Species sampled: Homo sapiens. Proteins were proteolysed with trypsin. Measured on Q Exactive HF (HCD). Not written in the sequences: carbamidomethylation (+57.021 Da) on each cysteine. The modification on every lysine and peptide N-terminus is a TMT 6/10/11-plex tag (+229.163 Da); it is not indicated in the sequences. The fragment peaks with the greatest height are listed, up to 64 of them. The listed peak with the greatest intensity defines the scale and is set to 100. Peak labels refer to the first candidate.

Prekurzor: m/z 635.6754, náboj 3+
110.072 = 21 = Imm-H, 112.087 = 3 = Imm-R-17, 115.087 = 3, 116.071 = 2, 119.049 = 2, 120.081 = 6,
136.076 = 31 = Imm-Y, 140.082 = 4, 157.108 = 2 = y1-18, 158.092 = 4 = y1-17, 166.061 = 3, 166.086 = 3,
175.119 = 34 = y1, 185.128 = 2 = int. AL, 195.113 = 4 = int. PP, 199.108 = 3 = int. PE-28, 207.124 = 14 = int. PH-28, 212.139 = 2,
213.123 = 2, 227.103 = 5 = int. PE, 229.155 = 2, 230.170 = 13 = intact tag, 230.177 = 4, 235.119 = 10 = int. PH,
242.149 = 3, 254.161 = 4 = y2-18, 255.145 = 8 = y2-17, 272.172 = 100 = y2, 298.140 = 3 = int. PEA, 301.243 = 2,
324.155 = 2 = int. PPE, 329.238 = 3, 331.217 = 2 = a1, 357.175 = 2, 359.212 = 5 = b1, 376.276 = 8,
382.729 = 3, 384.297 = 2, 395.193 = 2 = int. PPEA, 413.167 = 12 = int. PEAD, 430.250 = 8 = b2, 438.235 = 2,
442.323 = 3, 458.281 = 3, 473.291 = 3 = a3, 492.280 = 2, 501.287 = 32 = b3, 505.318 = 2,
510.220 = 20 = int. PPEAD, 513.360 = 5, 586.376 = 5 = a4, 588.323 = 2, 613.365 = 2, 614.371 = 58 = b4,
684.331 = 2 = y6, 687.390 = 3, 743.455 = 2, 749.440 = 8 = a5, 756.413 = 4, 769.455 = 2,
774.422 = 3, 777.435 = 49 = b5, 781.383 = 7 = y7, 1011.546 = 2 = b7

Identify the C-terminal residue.
Residue: arginine (R).

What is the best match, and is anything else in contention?
EAALYPHLPPEADPR
Probability: 0.99

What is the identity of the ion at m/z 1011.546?
Peak m/z 1011.546 -> b7: the first 7 residues (EAALYPH), charge 1+.

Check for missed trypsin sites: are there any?
The peptide contains none.

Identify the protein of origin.
Sequestosome-1 (SQSTM1, Q13501), residues 379 to 393.

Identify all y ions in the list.
y1, y2, y6 and y7.